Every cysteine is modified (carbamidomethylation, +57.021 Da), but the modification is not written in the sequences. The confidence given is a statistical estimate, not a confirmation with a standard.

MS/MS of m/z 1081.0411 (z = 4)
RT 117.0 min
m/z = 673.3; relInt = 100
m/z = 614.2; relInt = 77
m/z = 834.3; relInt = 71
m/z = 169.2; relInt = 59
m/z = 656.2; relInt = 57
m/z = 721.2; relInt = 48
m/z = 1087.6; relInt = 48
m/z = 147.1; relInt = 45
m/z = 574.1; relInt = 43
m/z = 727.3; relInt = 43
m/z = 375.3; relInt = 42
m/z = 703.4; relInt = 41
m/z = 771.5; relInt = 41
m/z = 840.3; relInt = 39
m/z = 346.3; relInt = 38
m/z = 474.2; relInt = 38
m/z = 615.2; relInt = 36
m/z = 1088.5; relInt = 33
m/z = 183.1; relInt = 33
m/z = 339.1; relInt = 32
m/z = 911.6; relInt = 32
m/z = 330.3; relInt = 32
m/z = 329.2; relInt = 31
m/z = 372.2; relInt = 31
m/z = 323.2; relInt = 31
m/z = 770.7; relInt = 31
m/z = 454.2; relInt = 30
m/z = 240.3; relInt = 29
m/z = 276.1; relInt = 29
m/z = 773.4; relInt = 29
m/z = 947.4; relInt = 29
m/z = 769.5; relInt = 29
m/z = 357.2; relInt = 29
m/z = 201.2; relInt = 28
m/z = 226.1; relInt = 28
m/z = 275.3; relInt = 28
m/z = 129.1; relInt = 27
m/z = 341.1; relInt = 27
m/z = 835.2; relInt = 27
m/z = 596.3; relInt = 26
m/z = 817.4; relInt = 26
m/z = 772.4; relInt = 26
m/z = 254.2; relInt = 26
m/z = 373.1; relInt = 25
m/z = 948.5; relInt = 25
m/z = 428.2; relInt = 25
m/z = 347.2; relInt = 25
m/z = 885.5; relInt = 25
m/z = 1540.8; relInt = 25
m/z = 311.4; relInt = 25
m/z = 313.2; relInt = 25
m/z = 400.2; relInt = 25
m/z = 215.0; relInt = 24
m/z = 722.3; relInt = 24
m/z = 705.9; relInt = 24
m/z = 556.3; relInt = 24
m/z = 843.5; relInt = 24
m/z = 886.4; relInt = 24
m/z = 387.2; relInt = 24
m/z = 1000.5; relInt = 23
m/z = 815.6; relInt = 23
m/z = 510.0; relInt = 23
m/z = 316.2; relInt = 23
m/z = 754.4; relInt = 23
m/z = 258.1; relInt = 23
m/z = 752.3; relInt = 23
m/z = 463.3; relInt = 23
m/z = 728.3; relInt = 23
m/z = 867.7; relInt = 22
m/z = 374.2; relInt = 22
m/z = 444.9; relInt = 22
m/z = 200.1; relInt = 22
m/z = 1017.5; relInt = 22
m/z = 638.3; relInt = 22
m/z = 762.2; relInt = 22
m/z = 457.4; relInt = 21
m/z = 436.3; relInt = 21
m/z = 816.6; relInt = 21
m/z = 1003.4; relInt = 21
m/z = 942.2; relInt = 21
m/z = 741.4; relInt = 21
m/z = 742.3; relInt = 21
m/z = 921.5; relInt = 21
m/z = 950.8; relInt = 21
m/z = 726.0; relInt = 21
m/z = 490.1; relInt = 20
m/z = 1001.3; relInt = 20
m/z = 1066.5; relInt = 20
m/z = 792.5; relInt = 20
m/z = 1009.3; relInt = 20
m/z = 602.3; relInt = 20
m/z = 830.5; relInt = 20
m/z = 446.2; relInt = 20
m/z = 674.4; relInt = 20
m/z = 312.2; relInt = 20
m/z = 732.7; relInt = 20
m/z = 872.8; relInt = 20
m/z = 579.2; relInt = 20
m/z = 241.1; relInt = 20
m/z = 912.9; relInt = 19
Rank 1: [Acetyl]-CGDAQM[Oxidation]LLAEEQTQLAHLNNTAVTIPAATLSDLVAQQAQK (0.30)
Neutral mass: 4320.135 Da
Ion assignments:
| m/z | ion |
|---|---|
| 129.1 | y1-H2O |
| 147.1 | y1 |
| 258.1 | y2-NH3 |
| 275.3 | y2 |
| 346.3 | y3 |
| 375.3 | b3 |
| 428.2 | b4-H2O |
| 446.2 | b4 |
| 474.2 | y4 |
| 556.3 | b5-H2O |
| 574.1 | b5 |
| 602.3 | y5 |
| 673.3 | y6 |
| 674.4 | y6 M+1 |
| 721.2 | b6 |
| 722.3 | b6 M+1 |
| 754.4 | y7-H2O |
| 817.4 | b7-NH3 or b14++ |
| 834.3 | b7 |
| 835.2 | b7 M+1 |
| 885.5 | y8 |
| 947.4 | b8 |
| 1000.5 | y9 |
| 1087.6 | y10 |
| 1088.5 | y10 M+1 |
| 1540.8 | y15 |

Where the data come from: Taxonomy: Salmonella phage SPN3US. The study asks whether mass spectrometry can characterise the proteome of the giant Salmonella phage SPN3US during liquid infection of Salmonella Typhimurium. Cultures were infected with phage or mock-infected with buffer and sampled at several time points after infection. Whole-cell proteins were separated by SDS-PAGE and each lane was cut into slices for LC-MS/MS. Conditions of this sample: material: cells; medium: M9CA medium with glucose. Proteolysis: trypsin. The spectra were recorded on Orbitrap Fusion Lumos. The fragment scans are low resolution (about ±0.5 m/z).